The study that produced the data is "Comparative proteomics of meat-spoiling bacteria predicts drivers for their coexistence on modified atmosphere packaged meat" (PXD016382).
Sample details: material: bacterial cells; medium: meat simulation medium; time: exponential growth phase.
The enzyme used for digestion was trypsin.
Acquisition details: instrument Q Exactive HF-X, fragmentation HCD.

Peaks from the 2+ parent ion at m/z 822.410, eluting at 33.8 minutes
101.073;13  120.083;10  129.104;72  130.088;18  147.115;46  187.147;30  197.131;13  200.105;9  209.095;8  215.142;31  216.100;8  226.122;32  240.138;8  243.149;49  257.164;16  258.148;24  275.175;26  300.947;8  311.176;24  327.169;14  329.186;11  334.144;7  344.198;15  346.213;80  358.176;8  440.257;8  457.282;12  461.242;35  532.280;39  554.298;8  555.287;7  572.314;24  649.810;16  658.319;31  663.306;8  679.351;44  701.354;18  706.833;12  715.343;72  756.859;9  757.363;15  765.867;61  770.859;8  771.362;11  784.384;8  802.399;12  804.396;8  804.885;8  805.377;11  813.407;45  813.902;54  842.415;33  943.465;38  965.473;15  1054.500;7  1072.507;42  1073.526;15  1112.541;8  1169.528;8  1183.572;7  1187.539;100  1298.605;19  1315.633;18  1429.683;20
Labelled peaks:
ion	m/z
y1 +K	147.115
y2 +Q	275.175
y3 +A	346.213
y4 +D	461.242
y5 +A	532.280
y6 +F	679.351
y7 +Y	842.415
y8 +T	943.465
y9 +E	1072.507
y10 +D	1187.539
y11 +K	1315.633
y11²⁺	658.319
y12 +N	1429.683
y12²⁺	715.343
y13²⁺ +T	765.867
b2 +IT	215.142
b3 +N	329.186
b4 +K	457.282
b5 +D	572.314
b6 +E	701.354
b7 +T	802.399
b8 +Y	965.473
b9 +F	1112.541
b10 +A	1183.572
b11 +D	1298.605
b11²⁺	649.810
y1-H2O	129.104
y1-NH3	130.088
y2-H2O	257.164
y2-NH3	258.148
y9-H2O	1054.500
y10-H2O	1169.528
y12-NH3²⁺	706.833
y13-H2O²⁺	756.859
b2-H2O	197.131
b3-H2O	311.176
b4-NH3	440.257
b5-H2O	554.298
b5-NH3	555.287
a2	187.147
parent-H2O²⁺	813.407
parent-NH3²⁺	813.902
int AQ	200.105
int TN	216.100
int NK	243.149
int FAD	334.144
int TNK	344.198
int NKD	358.176
imm(Q)	101.073
imm(F)	120.083
y13-H2O²⁺ M+1	757.363
Candidate: ITNKDETYFADAQK
Match confidence: near certain, 99%
Modified residues: none
Theoretical neutral mass: 1642.7839 Da
Intensity explained: 90%
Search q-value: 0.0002
Observed mass: 1642.805 Da
Residues the ladder does not order: none